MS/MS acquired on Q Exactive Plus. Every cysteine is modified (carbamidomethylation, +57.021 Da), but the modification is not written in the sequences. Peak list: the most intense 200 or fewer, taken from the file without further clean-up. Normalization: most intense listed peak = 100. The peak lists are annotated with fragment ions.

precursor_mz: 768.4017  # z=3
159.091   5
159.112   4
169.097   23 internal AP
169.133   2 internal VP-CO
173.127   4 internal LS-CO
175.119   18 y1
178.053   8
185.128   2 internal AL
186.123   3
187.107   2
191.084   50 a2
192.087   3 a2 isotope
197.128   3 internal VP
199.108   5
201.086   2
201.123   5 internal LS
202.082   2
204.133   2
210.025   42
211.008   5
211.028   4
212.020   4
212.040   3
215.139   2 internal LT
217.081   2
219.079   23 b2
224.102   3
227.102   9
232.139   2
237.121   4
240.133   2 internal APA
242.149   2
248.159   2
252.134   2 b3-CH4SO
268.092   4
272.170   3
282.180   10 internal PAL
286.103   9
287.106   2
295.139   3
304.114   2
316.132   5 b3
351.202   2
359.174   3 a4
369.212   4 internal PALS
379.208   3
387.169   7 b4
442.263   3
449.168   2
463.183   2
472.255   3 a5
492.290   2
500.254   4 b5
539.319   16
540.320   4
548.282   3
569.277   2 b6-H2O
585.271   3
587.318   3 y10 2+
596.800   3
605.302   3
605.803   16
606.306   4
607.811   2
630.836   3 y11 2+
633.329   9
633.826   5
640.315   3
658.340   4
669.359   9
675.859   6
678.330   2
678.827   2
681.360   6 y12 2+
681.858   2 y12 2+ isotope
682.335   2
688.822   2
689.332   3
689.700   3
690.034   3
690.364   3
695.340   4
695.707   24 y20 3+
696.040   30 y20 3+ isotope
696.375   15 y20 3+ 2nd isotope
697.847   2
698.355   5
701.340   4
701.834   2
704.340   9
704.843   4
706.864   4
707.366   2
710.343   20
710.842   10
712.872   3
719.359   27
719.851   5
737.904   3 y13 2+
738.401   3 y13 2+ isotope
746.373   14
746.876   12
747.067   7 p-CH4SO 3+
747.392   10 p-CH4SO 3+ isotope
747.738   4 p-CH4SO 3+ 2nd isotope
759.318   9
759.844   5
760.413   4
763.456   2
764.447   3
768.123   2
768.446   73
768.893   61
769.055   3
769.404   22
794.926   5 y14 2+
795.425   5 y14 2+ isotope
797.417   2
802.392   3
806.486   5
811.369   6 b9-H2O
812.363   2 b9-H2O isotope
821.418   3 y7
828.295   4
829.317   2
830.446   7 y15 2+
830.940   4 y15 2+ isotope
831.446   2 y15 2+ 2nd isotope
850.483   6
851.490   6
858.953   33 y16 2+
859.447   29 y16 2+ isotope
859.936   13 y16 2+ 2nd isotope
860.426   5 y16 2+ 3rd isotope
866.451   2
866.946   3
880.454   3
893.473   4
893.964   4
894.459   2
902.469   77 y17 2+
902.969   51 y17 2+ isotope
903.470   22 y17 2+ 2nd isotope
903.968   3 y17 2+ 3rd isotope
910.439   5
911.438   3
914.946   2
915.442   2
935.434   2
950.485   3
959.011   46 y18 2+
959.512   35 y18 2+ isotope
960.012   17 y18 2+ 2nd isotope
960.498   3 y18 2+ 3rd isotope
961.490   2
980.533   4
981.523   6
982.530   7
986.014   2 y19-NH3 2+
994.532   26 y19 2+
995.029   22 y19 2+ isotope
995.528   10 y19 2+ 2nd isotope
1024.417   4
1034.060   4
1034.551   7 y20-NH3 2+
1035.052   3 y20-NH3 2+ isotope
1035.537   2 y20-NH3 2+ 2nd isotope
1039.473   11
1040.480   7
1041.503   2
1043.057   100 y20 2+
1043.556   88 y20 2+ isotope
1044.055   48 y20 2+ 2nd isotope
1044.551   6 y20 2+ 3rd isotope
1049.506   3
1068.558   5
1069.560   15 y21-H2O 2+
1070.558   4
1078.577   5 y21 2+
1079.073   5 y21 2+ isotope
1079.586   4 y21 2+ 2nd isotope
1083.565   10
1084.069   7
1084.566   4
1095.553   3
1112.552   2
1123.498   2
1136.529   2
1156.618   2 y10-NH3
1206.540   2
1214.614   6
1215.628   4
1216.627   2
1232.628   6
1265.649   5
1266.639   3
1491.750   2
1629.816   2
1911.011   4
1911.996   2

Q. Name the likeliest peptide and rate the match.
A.
* M[Oxidation]APALSGANLTSPRVPLSAYDR (prob. 99%)